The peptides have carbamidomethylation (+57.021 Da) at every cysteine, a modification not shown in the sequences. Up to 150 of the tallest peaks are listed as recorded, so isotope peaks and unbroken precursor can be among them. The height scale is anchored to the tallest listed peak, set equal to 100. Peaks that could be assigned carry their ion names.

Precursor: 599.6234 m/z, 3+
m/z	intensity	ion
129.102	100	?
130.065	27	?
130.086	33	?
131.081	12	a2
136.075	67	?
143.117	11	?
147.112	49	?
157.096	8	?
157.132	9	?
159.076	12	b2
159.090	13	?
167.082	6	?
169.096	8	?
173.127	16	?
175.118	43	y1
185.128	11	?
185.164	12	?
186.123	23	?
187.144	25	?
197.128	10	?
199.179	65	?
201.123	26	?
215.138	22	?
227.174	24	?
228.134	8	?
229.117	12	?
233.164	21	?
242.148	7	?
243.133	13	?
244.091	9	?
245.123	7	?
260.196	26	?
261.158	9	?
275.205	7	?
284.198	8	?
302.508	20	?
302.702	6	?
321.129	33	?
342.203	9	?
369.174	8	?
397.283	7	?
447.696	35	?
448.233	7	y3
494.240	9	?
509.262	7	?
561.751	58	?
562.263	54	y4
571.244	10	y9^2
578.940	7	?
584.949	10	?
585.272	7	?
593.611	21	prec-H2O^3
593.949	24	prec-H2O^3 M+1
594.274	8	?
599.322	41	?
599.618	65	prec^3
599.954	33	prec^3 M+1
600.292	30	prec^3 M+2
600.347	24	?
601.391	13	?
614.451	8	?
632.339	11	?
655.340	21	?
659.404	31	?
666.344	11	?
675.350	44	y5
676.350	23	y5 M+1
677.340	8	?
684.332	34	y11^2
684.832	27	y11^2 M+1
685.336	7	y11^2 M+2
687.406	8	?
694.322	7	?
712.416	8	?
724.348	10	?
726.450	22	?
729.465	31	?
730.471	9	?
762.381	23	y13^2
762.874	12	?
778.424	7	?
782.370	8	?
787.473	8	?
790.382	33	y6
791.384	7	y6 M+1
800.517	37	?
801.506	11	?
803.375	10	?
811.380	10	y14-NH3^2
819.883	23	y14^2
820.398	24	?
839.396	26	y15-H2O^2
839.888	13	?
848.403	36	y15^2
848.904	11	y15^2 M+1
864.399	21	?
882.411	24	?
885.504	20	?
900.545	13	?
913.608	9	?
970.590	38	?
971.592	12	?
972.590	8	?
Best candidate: TGDGVLIAEIDLNLCR and a calcium ion in place of two protons (+37.947 Da), position not fixed by the fragments, probable
Protein match: Beta-ureidopropionase (100113520, A0A7M7G525)
Protein positions: 327-342
Taxon: Nasonia vitripennis

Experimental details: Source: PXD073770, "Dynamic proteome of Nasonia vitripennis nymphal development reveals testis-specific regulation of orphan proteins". The sample material stems from Nasonia vitripennis. Cleaved with trypsin. Instrument of acquisition: Q Exactive HF.